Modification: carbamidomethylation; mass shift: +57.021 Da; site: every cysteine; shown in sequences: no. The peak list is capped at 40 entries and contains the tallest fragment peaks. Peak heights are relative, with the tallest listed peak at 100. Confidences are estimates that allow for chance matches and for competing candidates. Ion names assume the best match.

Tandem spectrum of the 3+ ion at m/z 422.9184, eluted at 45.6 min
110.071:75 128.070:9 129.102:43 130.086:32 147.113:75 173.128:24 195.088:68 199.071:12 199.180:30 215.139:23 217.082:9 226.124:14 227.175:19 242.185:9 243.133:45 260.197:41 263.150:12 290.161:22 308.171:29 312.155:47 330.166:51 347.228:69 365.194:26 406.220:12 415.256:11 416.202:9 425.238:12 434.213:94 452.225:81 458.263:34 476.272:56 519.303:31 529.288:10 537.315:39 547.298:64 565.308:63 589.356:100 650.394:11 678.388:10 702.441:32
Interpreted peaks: 147.113 is y1; 260.197 is y2; 347.228 is y3; 476.272 is y4; 589.356 is y5; 702.441 is y6; 195.088 is b2; 308.171 is b3; 365.194 is b4; 452.225 is b5; 565.308 is b6; 678.388 is b7; 129.102 is y1-18; 130.086 is y1-17; 242.185 is y2-18; 458.263 is y4-18; 290.161 is b3-18; 434.213 is b5-18; 547.298 is b6-18; 537.315 is a6; 650.394 is a7; 199.071 is internal-ES-18; 199.180 is internal-LL-28; 215.139 is internal-LE-28; 217.082 is internal-ES; 227.175 is internal-LL; 243.133 is internal-LE; 312.155 is internal-LES-18; 330.166 is internal-LES; 110.071 is Imm-H
Putative peptide: HGIGSLLLESLK
Confidence: 0.99
Mods: none | Molecular formula: C57H99N15O17 | Theoretical neutral mass: 1265.7343 Da | Precursor error: -0.8 ppm | Stretches of unproven order: H1-G2

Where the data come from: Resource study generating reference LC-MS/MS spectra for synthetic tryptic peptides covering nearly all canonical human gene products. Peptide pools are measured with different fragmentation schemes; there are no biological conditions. Experimental condition: run type: standard. Fragmentation by HCD. The peptides are synthetic standards.